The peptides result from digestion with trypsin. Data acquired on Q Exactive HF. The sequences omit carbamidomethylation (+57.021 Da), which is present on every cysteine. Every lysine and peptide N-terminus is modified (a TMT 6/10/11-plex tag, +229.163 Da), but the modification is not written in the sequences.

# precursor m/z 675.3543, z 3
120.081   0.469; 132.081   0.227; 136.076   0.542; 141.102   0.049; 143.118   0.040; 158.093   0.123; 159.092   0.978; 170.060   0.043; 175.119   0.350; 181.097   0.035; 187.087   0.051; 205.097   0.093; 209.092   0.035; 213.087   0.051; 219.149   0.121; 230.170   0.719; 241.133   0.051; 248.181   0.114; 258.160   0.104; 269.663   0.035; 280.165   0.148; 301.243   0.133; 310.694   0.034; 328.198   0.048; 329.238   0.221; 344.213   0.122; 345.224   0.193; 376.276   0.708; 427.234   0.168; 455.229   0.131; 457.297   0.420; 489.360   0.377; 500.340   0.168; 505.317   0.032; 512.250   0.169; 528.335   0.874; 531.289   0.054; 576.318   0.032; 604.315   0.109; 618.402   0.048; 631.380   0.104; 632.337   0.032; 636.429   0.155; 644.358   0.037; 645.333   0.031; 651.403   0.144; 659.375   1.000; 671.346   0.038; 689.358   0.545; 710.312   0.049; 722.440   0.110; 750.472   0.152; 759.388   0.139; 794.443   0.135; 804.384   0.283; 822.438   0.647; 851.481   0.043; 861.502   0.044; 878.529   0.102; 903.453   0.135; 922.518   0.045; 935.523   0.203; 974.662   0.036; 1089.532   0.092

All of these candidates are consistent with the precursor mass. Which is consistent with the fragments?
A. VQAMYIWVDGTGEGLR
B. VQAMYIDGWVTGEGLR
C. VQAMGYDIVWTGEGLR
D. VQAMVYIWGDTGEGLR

Answer A: VQAMYIWVDGTGEGLR.

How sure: confident, 99%
Annotated peaks:
y1	175.119
y3	345.224
y5	531.289
y6	632.337
y7	689.358
y8	804.384
y9	903.453
y10	1089.532
b1	329.238
b2	457.297
b3	528.335
b4	659.375
b5	822.438
b6	935.523
y1-NH3	158.093
y3-NH3	328.198
y7-H2O	671.346
a1	301.243
a3	500.340
a4	631.380
a5	794.443
immonium Y	136.076
immonium W	159.092
whole tag	230.170